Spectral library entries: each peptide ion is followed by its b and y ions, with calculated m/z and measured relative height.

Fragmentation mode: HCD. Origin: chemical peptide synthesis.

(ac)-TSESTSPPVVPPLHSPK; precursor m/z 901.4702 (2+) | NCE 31
775.446|999 <y7>
584.348|629 <y11++>
1167.688|569 <y11>
360.140|290 <b3>
1070.636|200 <y10>
874.515|140 <y8>
447.172|130 <b4>
1254.720|90 <y12>
244.166|70 <y2>
535.821|70 <y10++>
678.393|60 <y6>
331.198|50 <y3>
468.257|40 <y4>
973.583|40 <y9>
581.341|20 <y5>
627.864|20 <y12++>
1355.768|20 <y13>
1442.800|20 <y14>
147.113|10 <y1>

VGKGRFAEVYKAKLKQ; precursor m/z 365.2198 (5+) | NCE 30
147.076|999 <y1>
513.300|869 <y13+++>
587.388|825 <y5>
423.235|760 <b8++>
275.171|543 <y2>
439.777|478 <y7++>
845.463|434 <b8>
358.245|348 <y6++>
388.255|348 <y3>
516.350|348 <y4>
715.482|239 <y6>
294.197|152 <y5++>
157.097|130 <b2>
489.311|130 <y8++>
472.769|65 <b9++>
878.546|65 <y7>
249.661|43 <b5++>
258.679|43 <y4++>
293.520|43 <y7+++>
555.998|43 <y14+++>
716.420|43 <b7>
944.531|22 <b9>

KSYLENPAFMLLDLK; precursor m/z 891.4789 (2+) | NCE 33
260.197|999 <y2>
1047.591|677 <y9>
147.113|483 <y1>
375.224|483 <y3>
488.308|322 <y4>
621.324|306 <b5>
1161.634|274 <y10>
735.367|242 <b6>
601.392|226 <y5>
732.432|210 <y6>
1050.526|210 <b9>
492.282|193 <b4>
1181.566|193 <b10>
216.134|177 <b2>
1290.676|177 <y11>
379.198|161 <b3>
879.501|161 <y7>
525.766|145 <b9++>
903.457|145 <b8>
591.287|113 <b10++>
452.232|81 <b8++>
1294.650|81 <b11>
647.829|64 <b11++>
950.538|64 <y8>
416.714|32 <b7++>
524.299|32 <y9++>
832.420|32 <b7>
1403.760|32 <y12>
761.884|16 <b13++>

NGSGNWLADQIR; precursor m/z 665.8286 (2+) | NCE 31
602.326|999 <y5>
715.410|939 <y6>
901.489|460 <y7>
1072.553|360 <y9>
416.262|290 <y3>
531.289|280 <y4>
172.072|190 <b2>
175.119|180 <y1>
1015.532|160 <y8>
259.104|100 <b3>
1159.585|100 <y10>
288.203|80 <y2>
316.125|40 <b4>
430.168|40 <b5>
616.247|40 <b6>
1216.607|20 <y11>